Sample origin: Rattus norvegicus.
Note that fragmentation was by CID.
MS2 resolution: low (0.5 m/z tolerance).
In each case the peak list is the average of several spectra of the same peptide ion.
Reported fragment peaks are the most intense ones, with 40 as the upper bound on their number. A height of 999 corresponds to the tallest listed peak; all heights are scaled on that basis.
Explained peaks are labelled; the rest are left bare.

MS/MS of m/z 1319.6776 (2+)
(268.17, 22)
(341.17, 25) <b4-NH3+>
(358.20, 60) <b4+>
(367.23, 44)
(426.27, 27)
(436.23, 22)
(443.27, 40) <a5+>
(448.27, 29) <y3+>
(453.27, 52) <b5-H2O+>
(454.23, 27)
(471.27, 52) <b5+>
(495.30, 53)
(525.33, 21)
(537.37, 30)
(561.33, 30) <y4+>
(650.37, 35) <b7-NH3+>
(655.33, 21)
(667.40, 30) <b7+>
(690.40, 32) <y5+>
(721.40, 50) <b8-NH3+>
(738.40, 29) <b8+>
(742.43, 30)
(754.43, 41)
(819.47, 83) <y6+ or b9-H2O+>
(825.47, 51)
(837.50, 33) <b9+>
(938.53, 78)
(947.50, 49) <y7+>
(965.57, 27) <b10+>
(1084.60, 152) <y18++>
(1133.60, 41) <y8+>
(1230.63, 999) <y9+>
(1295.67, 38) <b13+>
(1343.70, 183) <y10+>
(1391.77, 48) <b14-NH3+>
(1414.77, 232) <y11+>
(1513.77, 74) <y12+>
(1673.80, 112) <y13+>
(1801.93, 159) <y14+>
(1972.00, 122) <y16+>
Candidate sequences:
1) NSVGLPVAVQC(cam)VALPWQEELC(cam)LR: 0.99
Modifications: carbamidomethylation on C11 and carbamidomethylation on C21
Formula: C116H188N32O34S2
Bonds covered: 15 of 22
Species: Rattus norvegicus